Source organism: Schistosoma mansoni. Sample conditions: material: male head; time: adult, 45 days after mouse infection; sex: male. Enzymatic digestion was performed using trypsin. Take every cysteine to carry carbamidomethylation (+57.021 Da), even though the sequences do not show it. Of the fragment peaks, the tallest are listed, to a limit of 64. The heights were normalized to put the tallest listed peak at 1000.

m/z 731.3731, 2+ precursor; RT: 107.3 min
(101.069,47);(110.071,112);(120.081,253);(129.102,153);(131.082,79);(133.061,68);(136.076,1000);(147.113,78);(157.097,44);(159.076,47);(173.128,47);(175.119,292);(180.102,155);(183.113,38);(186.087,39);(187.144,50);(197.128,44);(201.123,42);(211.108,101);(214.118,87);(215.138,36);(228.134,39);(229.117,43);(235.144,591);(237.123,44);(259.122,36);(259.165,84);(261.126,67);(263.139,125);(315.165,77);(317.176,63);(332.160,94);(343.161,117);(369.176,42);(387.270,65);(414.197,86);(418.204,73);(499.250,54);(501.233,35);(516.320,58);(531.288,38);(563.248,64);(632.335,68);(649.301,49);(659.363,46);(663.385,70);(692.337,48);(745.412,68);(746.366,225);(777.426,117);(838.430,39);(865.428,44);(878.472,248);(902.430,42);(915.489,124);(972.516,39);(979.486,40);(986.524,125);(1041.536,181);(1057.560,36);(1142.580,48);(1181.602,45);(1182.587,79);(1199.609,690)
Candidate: YVGTYTNFEIVR [confident]
Molecular formula: C68H100N16O20; Monoisotopic mass: 1460.7300 Da; Error: +1.1 ppm; Backbone bonds with an ion: 9 of 11; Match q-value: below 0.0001; Protein: Eukaryotic translation initiation factor 3 subunit B (A0A3Q0KGE3); Location: 392-403; Order not fixed by the main ion series: Y1-V2, I10-V11
Identified fragments:
m/z 120.081: F immonium
m/z 129.102: internal-VG-CO
m/z 131.082: internal-GT-CO
m/z 136.076: Y immonium
m/z 157.097: internal-VG
m/z 159.076: internal-GT
m/z 175.119: y1
m/z 235.144: a2
m/z 263.139: b2
m/z 387.270: y3
m/z 516.320: y4
m/z 663.385: y5
m/z 777.426: y6
m/z 878.472: y7
m/z 1041.536: y8
m/z 1142.580: y9
m/z 1181.602: y10-H2O
m/z 1182.587: y10-NH3
m/z 1199.609: y10